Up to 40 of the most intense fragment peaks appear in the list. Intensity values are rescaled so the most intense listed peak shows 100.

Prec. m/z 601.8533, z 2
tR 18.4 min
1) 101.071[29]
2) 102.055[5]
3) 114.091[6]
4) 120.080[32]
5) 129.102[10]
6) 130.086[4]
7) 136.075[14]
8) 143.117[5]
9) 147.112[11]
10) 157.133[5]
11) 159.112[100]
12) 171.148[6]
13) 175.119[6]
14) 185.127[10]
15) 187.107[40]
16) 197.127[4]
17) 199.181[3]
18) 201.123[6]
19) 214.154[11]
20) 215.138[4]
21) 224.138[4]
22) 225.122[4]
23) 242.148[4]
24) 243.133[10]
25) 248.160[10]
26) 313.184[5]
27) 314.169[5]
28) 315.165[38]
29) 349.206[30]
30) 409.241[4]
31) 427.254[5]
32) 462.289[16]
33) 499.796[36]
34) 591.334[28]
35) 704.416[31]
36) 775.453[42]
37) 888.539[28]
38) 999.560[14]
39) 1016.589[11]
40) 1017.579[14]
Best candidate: SVQLAIEITTK
Reliability: 99%
Modified residues: none; Precursor mass error: +0.2 ppm; Bonds covered: 9 of 10; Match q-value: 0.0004; Precursor neutral mass: 1201.692 Da
Ions assigned:
101.07  imm. Q
102.06  imm. E
129.10  y1-H2O
130.09  y1-NH3
147.11  y1
157.13  int. LA-CO
159.11  a2
185.13  int. LA
187.11  b2
197.13  int. IT-H2O
214.15  int. QL-CO
215.14  int. IT
225.12  int. IE-H2O
242.15  int. QL
243.13  int. IE
248.16  y2
313.18  int. QLA
314.17  int. AIE
315.17  b3
349.21  y3
427.25  int. LAIE
462.29  y4
499.80  y9-H2O++
591.33  y5
704.42  y6
775.45  y7
888.54  y8
999.56  y9-NH3
1016.59  y9

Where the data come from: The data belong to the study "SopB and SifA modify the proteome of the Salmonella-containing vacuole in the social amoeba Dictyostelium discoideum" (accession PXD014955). The study covers Dictyostelium discoideum and Salmonella enterica subsp. enterica serovar Typhimurium str. 14028S. Recorded for this sample: fraction: gel slice 3. The digesting enzyme was trypsin. The instrument in this experiment was Q Exactive; ions were fragmented by HCD.